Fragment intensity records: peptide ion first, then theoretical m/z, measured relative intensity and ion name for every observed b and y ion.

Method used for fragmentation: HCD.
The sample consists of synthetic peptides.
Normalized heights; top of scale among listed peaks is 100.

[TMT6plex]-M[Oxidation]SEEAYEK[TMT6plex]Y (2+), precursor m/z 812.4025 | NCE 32
m/z=377.206 | rel=36 | ion=b_1
m/z=464.238 | rel=6 | ion=b_2
m/z=539.339 | rel=99 | ion=y_2
m/z=593.280 | rel=13 | ion=b_3
m/z=668.382 | rel=55 | ion=y_3
m/z=721.866 | rel=42 | ion=b_8^2
m/z=793.360 | rel=19 | ion=b_5
m/z=831.445 | rel=68 | ion=y_4
m/z=902.482 | rel=87 | ion=y_5
m/z=956.423 | rel=16 | ion=b_6
m/z=1031.525 | rel=57 | ion=y_6
m/z=1160.567 | rel=64 | ion=y_7
m/z=1247.599 | rel=100 | ion=y_8

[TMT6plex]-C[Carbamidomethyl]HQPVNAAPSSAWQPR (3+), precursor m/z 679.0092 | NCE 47
m/z=175.119 | rel=21 | ion=y_1
m/z=264.134 | rel=16 | ion=b_2^2
m/z=272.172 | rel=24 | ion=y_2
m/z=328.163 | rel=100 | ion=b_3^2
m/z=376.689 | rel=10 | ion=b_4^2
m/z=390.201 | rel=67 | ion=b_1
m/z=400.230 | rel=4 | ion=y_3
m/z=426.223 | rel=6 | ion=b_5^2
m/z=483.245 | rel=6 | ion=b_6^2
m/z=518.763 | rel=3 | ion=b_7^2
m/z=527.260 | rel=95 | ion=b_2
m/z=586.310 | rel=6 | ion=y_4
m/z=655.318 | rel=59 | ion=b_3
m/z=744.379 | rel=7 | ion=y_6
m/z=831.411 | rel=11 | ion=y_7
m/z=928.464 | rel=23 | ion=y_8
m/z=965.482 | rel=2 | ion=b_6
m/z=999.501 | rel=2 | ion=y_9
m/z=1184.581 | rel=4 | ion=y_11

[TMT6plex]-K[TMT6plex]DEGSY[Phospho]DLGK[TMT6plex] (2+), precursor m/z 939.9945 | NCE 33
m/z=376.276 | rel=25 | ion=y_1
m/z=433.297 | rel=30 | ion=y_2
m/z=488.279 | rel=2 | ion=b_5^2
m/z=546.381 | rel=100 | ion=y_3
m/z=587.428 | rel=33 | ion=b_1
m/z=661.408 | rel=5 | ion=y_4
m/z=667.307 | rel=7 | ion=b_7^2
m/z=702.455 | rel=95 | ion=b_2
m/z=723.850 | rel=5 | ion=b_8^2
m/z=831.498 | rel=33 | ion=b_3
m/z=888.519 | rel=6 | ion=b_4
m/z=904.438 | rel=5 | ion=y_5
m/z=975.551 | rel=3 | ion=b_5
m/z=991.470 | rel=4 | ion=y_6
m/z=1048.491 | rel=28 | ion=y_7
m/z=1177.534 | rel=17 | ion=y_8
m/z=1292.561 | rel=9 | ion=y_9
m/z=1333.608 | rel=23 | ion=b_7
m/z=1446.692 | rel=4 | ion=b_8

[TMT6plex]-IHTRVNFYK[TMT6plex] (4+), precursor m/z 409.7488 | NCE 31
m/z=240.660 | rel=3 | ion=b_2^2
m/z=246.492 | rel=1 | ion=b_4^3
m/z=317.529 | rel=10 | ion=b_6^3
m/z=343.254 | rel=7 | ion=b_1
m/z=369.235 | rel=6 | ion=b_4^2
m/z=376.276 | rel=100 | ion=y_1
m/z=418.769 | rel=3 | ion=b_5^2
m/z=475.790 | rel=87 | ion=b_6^2
m/z=480.313 | rel=2 | ion=b_2
m/z=528.314 | rel=2 | ion=y_6^2
m/z=539.339 | rel=26 | ion=y_2
m/z=549.325 | rel=25 | ion=b_7^2
m/z=578.837 | rel=9 | ion=y_7^2
m/z=686.407 | rel=1 | ion=y_3
m/z=950.573 | rel=2 | ion=b_6

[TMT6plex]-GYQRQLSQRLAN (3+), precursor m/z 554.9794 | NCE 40
m/z=133.061 | rel=45 | ion=y_1
m/z=204.098 | rel=16 | ion=y_2
m/z=287.192 | rel=25 | ion=b_1
m/z=367.711 | rel=47 | ion=b_4^2
m/z=431.740 | rel=20 | ion=b_5^2
m/z=450.255 | rel=100 | ion=b_2
m/z=473.283 | rel=10 | ion=y_4
m/z=488.282 | rel=35 | ion=b_6^2
m/z=531.798 | rel=33 | ion=b_7^2
m/z=543.312 | rel=4 | ion=y_9^2
m/z=578.314 | rel=41 | ion=b_3
m/z=595.828 | rel=35 | ion=b_8^2
m/z=601.342 | rel=6 | ion=y_5
m/z=673.878 | rel=6 | ion=b_9^2
m/z=688.374 | rel=37 | ion=y_6
m/z=688.873 | rel=6 | ion=y_11^2
m/z=734.415 | rel=6 | ion=b_4
m/z=801.458 | rel=14 | ion=y_7
m/z=929.516 | rel=8 | ion=y_8

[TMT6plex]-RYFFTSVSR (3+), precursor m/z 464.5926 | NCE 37
m/z=175.119 | rel=86 | ion=y_1
m/z=193.639 | rel=21 | ion=b_1^2
m/z=262.151 | rel=21 | ion=y_2
m/z=275.171 | rel=12 | ion=b_2^2
m/z=348.705 | rel=13 | ion=b_3^2
m/z=361.219 | rel=19 | ion=y_3
m/z=386.271 | rel=11 | ion=b_1
m/z=422.239 | rel=12 | ion=b_4^2
m/z=448.251 | rel=78 | ion=y_4
m/z=472.763 | rel=19 | ion=b_5^2
m/z=516.279 | rel=46 | ion=b_6^2
m/z=549.299 | rel=100 | ion=y_5
m/z=565.813 | rel=10 | ion=b_7^2
m/z=609.329 | rel=16 | ion=b_8^2
m/z=696.367 | rel=51 | ion=y_6
m/z=843.436 | rel=27 | ion=y_7
m/z=944.519 | rel=4 | ion=b_5
m/z=1006.499 | rel=21 | ion=y_8
m/z=1031.551 | rel=17 | ion=b_6

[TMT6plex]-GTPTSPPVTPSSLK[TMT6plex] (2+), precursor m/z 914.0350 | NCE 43
m/z=287.192 | rel=58 | ion=b_1
m/z=376.276 | rel=64 | ion=y_1
m/z=388.239 | rel=100 | ion=b_2
m/z=485.292 | rel=2 | ion=b_3
m/z=489.360 | rel=19 | ion=y_2
m/z=576.392 | rel=20 | ion=y_3
m/z=577.853 | rel=5 | ion=y_9^2
m/z=586.340 | rel=34 | ion=b_4
m/z=663.424 | rel=10 | ion=y_4
m/z=673.372 | rel=38 | ion=b_5
m/z=760.477 | rel=65 | ion=y_5
m/z=770.425 | rel=1 | ion=b_6
m/z=861.524 | rel=15 | ion=y_6
m/z=960.593 | rel=2 | ion=y_7
m/z=966.546 | rel=4 | ion=b_8
m/z=1057.646 | rel=8 | ion=y_8
m/z=1067.593 | rel=1 | ion=b_9
m/z=1154.698 | rel=10 | ion=y_9

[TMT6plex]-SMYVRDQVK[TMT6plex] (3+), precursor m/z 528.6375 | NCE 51
m/z=317.202 | rel=59 | ion=b_1
m/z=376.276 | rel=50 | ion=y_1
m/z=433.741 | rel=3 | ion=b_5^2
m/z=448.243 | rel=100 | ion=b_2
m/z=475.344 | rel=17 | ion=y_2
m/z=491.255 | rel=9 | ion=b_6^2
m/z=603.403 | rel=11 | ion=y_3
m/z=611.306 | rel=82 | ion=b_3
m/z=634.355 | rel=3 | ion=y_8^2
m/z=710.374 | rel=19 | ion=b_4
m/z=718.430 | rel=8 | ion=y_4
m/z=981.503 | rel=4 | ion=b_6
m/z=1109.561 | rel=3 | ion=b_7

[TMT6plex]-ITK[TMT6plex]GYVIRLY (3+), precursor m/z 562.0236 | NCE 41
m/z=182.081 | rel=10 | ion=y_1
m/z=295.165 | rel=7 | ion=y_2
m/z=343.254 | rel=21 | ion=b_1
m/z=401.284 | rel=9 | ion=b_3^2
m/z=429.794 | rel=27 | ion=b_4^2
m/z=444.302 | rel=6 | ion=b_2
m/z=451.266 | rel=7 | ion=y_3
m/z=511.326 | rel=100 | ion=b_5^2
m/z=560.860 | rel=84 | ion=b_6^2
m/z=564.350 | rel=10 | ion=y_4
m/z=617.402 | rel=36 | ion=b_7^2
m/z=620.884 | rel=7 | ion=y_8^2
m/z=663.419 | rel=10 | ion=y_5
m/z=671.408 | rel=29 | ion=y_9^2
m/z=826.482 | rel=6 | ion=y_6
m/z=883.504 | rel=22 | ion=y_7
m/z=1021.645 | rel=5 | ion=b_5
m/z=1341.809 | rel=2 | ion=y_9

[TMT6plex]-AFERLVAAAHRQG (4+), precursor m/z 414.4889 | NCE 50
m/z=204.098 | rel=4 | ion=y_2
m/z=249.133 | rel=12 | ion=y_4^2
m/z=301.207 | rel=47 | ion=b_1
m/z=360.199 | rel=28 | ion=y_3
m/z=367.213 | rel=100 | ion=b_4^2
m/z=423.755 | rel=14 | ion=b_5^2
m/z=448.276 | rel=30 | ion=b_2
m/z=473.290 | rel=11 | ion=b_6^2
m/z=497.258 | rel=16 | ion=y_4
m/z=508.808 | rel=3 | ion=b_7^2
m/z=568.295 | rel=7 | ion=y_5
m/z=577.318 | rel=32 | ion=b_3
m/z=639.332 | rel=4 | ion=y_6
m/z=846.503 | rel=2 | ion=b_5
m/z=1016.609 | rel=2 | ion=b_7